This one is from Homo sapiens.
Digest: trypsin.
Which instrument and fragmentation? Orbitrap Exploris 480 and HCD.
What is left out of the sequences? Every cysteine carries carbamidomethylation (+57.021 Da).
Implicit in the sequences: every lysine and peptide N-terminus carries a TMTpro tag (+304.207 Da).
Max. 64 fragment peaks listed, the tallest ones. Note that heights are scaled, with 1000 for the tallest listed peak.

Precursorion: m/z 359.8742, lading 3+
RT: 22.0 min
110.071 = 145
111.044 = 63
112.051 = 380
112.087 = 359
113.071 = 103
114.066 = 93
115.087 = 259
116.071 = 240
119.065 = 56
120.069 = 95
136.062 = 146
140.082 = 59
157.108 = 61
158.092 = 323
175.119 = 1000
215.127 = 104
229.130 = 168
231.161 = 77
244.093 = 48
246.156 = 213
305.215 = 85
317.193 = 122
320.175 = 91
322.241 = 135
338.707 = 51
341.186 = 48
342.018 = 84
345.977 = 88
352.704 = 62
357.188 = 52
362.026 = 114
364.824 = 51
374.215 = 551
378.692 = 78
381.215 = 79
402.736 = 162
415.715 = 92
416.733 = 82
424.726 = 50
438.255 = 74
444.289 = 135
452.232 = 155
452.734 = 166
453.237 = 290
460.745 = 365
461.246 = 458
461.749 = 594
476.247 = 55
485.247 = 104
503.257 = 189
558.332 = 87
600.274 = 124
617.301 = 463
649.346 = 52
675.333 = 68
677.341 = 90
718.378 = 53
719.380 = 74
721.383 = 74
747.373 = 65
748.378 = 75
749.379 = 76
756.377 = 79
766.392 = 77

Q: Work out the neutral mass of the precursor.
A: Computed: 1076.601 Da. Method: (m/z − 1.00728) × 3.

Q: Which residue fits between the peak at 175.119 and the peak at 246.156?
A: Here the gap is 71.037, a match for alanine (A) with its residue mass of 71.037.

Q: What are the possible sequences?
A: RNEGAAR
P(correct): 0.99

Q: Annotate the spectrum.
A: 112.09 [R-NH3 immonium], 157.11 [y1-H2O], 158.09 [y1-NH3], 175.12 [y1], 229.13 [y2-NH3], 231.16 [b1^2+], 246.16 [y2], 305.22 [cleaved tag], 317.19 [y3], 352.70 [b3^2+], 357.19 [y4-NH3], 374.22 [y4], 381.22 [b4^2+], 416.73 [b5^2+], 485.25 [y5-H2O], 503.26 [y5], 558.33 [b2-NH3], 600.27 [y6-NH3], 617.30 [y6]

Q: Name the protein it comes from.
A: Eukaryotic translation initiation factor 3 subunit F (EIF3F, O00303), residues 109 to 115.

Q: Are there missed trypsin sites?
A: The count is 1, after R1.

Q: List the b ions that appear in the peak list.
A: b1, b3, b4 and b5.